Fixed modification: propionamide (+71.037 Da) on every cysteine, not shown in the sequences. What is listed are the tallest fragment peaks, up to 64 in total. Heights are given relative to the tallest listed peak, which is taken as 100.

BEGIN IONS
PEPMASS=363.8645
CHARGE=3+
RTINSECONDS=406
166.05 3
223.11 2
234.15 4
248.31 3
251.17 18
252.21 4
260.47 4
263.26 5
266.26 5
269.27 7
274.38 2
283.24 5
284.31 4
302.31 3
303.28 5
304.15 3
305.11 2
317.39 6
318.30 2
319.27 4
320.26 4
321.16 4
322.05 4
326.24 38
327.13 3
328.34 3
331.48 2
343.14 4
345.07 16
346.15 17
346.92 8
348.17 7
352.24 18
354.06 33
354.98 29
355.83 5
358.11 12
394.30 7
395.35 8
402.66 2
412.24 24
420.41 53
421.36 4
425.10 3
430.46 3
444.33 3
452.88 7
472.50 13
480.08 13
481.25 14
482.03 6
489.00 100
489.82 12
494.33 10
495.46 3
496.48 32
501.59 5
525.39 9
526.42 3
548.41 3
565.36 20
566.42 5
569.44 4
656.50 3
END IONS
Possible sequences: {"IHDQALQHK": "confident, 99%"}
Elemental formula: C47H76N16O14 | Mass error: -0.9 ppm | Intensity explained: 47%
Peaks accounted for:
251.17,b2
263.26,y4^2
326.24,y8^3
358.11,parent-H2O^3
412.24,y3
420.41,y7^2
472.50,b8^2
489.00,y8^2
494.33,b4
495.46,b4 M+1
525.39,y4
526.42,y4 M+1
565.36,b5
566.42,b5 M+1

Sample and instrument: Experimental condition: run type: fraction series; organism: Methanosaeta and Candidatus Velamenicoccus archaeovorus (enrichment culture); material: cells; medium: methanogenic medium with limonene as carbon source; fraction: gel slice 02. Enzymatic digestion was performed using trypsin. Tandem mass spectra were obtained on LTQ Orbitrap Velos by means of CID fragmentation. Fragment m/z values are accurate only to about 0.5.